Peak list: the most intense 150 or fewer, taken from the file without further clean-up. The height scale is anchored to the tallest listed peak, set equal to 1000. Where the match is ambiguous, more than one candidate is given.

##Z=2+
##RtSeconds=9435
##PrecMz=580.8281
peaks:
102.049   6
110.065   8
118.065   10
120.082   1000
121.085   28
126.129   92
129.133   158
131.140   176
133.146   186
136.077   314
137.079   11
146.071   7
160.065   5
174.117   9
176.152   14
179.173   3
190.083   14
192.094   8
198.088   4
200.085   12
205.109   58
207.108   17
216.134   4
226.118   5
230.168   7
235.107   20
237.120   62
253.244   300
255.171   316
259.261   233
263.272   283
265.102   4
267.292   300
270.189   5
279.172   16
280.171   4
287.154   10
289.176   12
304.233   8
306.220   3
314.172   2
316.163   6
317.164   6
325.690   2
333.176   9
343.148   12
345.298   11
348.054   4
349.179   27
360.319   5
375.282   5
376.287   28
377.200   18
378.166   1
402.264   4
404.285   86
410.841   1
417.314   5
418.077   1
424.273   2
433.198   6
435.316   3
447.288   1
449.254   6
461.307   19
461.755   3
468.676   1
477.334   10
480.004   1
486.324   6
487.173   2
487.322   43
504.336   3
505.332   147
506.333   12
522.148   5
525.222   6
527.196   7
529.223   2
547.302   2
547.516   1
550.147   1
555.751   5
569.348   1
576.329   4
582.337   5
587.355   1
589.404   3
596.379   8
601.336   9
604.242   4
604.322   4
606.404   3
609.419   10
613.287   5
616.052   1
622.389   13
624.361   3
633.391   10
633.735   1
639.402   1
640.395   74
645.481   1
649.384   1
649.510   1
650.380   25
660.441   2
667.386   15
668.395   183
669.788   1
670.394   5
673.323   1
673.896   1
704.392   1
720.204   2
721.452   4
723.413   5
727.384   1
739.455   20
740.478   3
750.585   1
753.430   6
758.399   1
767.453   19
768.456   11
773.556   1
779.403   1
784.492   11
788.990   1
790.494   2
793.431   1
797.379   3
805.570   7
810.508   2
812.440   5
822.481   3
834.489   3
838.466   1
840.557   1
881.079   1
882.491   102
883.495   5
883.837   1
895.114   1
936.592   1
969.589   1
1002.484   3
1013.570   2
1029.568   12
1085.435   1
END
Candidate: [+304.2071]-VTYVDFL
Estimated confidence: 0.99
Next best: none close
Molecular formula: C50[13C]7H86N8[15N]2O15
Theoretical neutral mass: 1159.6450 Da
Error: -2.9 ppm
Matched intensity: 56%
Backbone bonds with an ion: 6 of 6
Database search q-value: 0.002
Observed mass: 1159.642 Da
Specificity: one end was not made by the enzyme
Order taken from the database: none
Peak identities: 279.172 is y2 +FL, 404.285 is b1 +[+304.2071]-V, 505.332 is b2 +T, 668.395 is b3 +Y, 767.453 is b4 +V, 882.491 is b5 +D, 1029.568 is b6 +F, 487.322 is b2-H2O, 650.380 is b3-H2O, 376.287 is a1, 477.334 is a2, 640.395 is a3, 378.166 is internal YVD, 120.082 is F immonium, 136.077 is Y immonium, 126.129 is reporter ion, 129.133 is reporter ion, 131.140 is reporter ion, 133.146 is reporter ion, 121.085 is F immonium 13C, 137.079 is Y immonium 13C, 506.333 is b2 13C, 768.456 is b4 13C, 883.495 is b5 13C

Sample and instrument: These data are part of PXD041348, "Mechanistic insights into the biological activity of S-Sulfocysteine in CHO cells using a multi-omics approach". The analysed material came from Cricetulus griseus. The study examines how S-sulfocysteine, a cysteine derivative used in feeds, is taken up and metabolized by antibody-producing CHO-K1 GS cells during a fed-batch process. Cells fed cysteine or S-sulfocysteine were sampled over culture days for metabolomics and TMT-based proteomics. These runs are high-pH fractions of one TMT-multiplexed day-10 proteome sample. Sample conditions: run type: fraction series; strain: CHO-K1 GS; material: cells; extract: tryptic peptides, high pH reversed-phase fraction; fraction: fraction 2. Proteolysis was carried out with trypsin. Measurements were performed with timsTOF Pro as the instrument.